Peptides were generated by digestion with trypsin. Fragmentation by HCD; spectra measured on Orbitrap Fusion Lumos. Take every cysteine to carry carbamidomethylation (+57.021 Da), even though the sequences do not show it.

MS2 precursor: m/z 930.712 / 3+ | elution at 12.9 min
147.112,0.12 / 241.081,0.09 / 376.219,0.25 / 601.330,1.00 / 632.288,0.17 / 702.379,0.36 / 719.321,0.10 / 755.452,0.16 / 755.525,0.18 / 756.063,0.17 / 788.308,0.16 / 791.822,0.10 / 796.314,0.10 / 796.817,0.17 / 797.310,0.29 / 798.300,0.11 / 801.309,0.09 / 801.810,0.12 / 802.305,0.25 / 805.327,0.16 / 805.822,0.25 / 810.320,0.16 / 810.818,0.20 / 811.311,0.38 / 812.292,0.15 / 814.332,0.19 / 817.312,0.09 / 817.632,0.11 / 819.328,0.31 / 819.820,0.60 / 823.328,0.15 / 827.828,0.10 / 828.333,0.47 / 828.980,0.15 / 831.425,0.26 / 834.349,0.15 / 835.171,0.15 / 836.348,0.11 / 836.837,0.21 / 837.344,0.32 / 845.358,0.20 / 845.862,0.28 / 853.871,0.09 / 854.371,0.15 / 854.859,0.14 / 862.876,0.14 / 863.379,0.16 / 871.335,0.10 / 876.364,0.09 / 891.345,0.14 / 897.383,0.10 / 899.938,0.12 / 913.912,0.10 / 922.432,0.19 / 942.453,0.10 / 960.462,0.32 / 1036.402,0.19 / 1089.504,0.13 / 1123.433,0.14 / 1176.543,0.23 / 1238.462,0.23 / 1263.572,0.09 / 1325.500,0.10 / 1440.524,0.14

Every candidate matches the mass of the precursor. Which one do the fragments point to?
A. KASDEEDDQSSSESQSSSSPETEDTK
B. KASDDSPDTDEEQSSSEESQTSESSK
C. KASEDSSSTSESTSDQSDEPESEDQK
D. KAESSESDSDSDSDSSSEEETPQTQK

D: KAESSESDSDSDSDSSSEEETPQTQK.

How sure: 99%
Labelled peaks:
* 147.112 = y1
* 376.219 = y3
* 601.330 = y5
* 632.288 = b6
* 702.379 = y6
* 719.321 = b7
* 817.312 = b8-NH3
* 831.425 = y7
* 834.349 = b8
* 942.453 = y8-H2O
* 960.462 = y8
* 1036.402 = b10
* 1089.504 = y9
* 1123.433 = b11
* 1176.543 = y10
* 1238.462 = b12
* 1263.572 = y11
* 1325.500 = b13
* 1440.524 = b14